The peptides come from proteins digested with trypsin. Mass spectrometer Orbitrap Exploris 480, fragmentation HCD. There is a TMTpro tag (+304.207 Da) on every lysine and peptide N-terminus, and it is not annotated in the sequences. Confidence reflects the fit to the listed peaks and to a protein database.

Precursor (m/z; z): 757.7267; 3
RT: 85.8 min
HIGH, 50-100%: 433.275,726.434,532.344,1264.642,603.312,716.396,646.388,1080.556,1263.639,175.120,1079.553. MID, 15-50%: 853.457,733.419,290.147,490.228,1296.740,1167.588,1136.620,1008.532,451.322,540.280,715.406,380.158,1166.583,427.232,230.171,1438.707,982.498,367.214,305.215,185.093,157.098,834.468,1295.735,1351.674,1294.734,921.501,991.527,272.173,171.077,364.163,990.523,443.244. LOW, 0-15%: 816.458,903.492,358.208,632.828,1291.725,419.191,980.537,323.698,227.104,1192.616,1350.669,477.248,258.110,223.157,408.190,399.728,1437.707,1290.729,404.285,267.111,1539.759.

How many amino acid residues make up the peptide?
It contains 18 residues.

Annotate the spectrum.
* 175.120 = y1 +R
* 290.147 = y2 +D
* 419.191 = y3 +E
* 490.228 = y4 +A
* 603.312 = y5 +L
* 716.396 = y6 +L
* 853.457 = y7 +H
* 427.232 = y7 2+
* 982.498 = y8 +E
* 1079.553 = y9 +P
* 540.280 = y9 2+
* 1166.583 = y10 +S
* 1263.639 = y11 +P
* 1350.669 = y12 +S
* 1437.707 = y13 +S
* 433.275 = b1 +Q
* 532.344 = b2 +V
* 646.388 = b3 +N
* 733.419 = b4 +S
* 834.468 = b5 +T
* 921.501 = b6 +S
* 1008.532 = b7 +S
* 1192.616 = b9 +PS
* 715.406 = b4-H2O
* 816.458 = b5-H2O
* 903.492 = b6-H2O
* 990.523 = b7-H2O
* 980.537 = a7
* 157.098 = int. SP-CO
* 185.093 = int. SP
* 227.104 = int. PE
* 267.111 = int. EH
* 364.163 = int. PEH
* 477.248 = int. PEHL
* 305.215 = whole tag
* 991.527 = b7-H2O isotope
* 1080.556 = y9 isotope
* 1167.588 = y10 isotope
* 1264.642 = y11 isotope
* 1351.674 = y12 isotope

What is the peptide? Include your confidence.
QVNSTSSPSPEHLLAEDR
Estimated confidence: 0.99